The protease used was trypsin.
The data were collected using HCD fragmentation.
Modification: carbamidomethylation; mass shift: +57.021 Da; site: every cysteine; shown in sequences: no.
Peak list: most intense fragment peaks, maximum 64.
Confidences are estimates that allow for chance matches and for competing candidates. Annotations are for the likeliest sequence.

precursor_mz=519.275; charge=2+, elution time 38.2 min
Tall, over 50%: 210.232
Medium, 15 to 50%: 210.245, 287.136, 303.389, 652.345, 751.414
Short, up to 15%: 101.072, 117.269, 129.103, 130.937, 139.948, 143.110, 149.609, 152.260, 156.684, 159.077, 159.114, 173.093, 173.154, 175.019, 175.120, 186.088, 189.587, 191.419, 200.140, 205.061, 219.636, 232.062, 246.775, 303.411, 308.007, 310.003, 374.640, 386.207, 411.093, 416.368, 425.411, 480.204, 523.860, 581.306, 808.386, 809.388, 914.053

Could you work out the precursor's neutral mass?
Taking the proton mass 1.00728 off the m/z and then multiplying by 2 gives 1036.535 Da.

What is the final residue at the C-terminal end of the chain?
Arginine (R)

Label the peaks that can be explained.
175.120 y1 +R
581.306 y4 +YKD
652.345 y5 +A
751.414 y6 +V
159.077 b2 +TG
287.136 b3 +Q
386.207 b4 +V
101.072 immonium Q

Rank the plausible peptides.
TGQVAYKDR
Certainty: 0.99
Runners-up: none close

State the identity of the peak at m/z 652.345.
The ion observed at m/z 652.345 is y5. It represents the last 5 residues (AYKDR), charge 1+.

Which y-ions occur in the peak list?
y1, y4, y5 and y6.

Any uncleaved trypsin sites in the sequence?
The sequence shows 1: after K7.

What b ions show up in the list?
b2, b3 and b4.